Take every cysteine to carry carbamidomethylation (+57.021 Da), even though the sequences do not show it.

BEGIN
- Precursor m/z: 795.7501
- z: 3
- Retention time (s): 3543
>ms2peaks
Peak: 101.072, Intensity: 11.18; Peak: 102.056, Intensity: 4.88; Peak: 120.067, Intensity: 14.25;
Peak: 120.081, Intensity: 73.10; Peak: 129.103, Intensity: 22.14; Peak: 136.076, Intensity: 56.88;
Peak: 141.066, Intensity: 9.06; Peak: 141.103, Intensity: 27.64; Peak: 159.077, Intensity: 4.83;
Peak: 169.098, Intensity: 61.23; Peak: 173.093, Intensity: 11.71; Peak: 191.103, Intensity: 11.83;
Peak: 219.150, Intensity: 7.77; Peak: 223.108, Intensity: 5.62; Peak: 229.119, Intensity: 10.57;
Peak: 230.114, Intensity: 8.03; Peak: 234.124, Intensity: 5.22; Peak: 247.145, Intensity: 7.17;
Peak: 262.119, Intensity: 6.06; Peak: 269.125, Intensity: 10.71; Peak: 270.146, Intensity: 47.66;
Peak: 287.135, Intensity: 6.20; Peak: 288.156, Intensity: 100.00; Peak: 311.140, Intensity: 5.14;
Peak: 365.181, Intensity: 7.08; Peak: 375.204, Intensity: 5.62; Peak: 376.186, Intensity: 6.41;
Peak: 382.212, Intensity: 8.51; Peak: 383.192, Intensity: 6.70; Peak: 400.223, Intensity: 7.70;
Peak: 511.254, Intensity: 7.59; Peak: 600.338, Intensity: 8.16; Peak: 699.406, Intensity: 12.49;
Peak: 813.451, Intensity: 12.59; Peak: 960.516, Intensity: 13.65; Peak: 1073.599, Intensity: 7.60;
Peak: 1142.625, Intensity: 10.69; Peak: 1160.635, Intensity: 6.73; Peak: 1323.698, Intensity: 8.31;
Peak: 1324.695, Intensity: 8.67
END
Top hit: KAGTELVNFLSYFVELGTQPAT (prob. 90%)
Modified residues: none
Formula: C110H169N25O34
Theoretical neutral mass: 2384.2264 Da
Backbone bonds with an ion: 10 of 21
Protein's organism: Homo sapiens
Precursor neutral mass: 2384.228 Da
Termini: one end was not made by the enzyme
Residues the ladder does not order: K1-L6, F13-Q19
Marked peaks: y1 120.067, y2 191.103, y3 288.156, b6 600.338, b7 699.406, b8 813.451, b9 960.516, b10 1073.599, b11 1160.635, b12 1323.698, y1-H2O 102.056, y2-H2O 173.093, y3-H2O 270.146, b11-H2O 1142.625, int. GT-H2O 141.066, int. PA-CO 141.103, int. GT 159.077, int. PA 169.098, int. FV-CO 219.150, int. VE 229.119, int. TQ 230.114, int. NF-CO 234.124, int. FV 247.145, int. NF 262.119, int. GTQ-H2O 269.125, int. GTQ 287.135, int. YF 311.140, int. NFL 375.204, int. FVE 376.186, int. LGTQ 400.223, int. FLSY 511.254, Imm-Q 101.072, Imm-F 120.081, Imm-Y 136.076, b12 13C 1324.695

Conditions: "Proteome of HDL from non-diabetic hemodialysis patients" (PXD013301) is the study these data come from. Taxon: Homo sapiens. The sample: material: HDL from plasma; clinical group: hemodialysis, non-diabetic. Protein digestion was performed with trypsin. Instrument of acquisition: Q Exactive.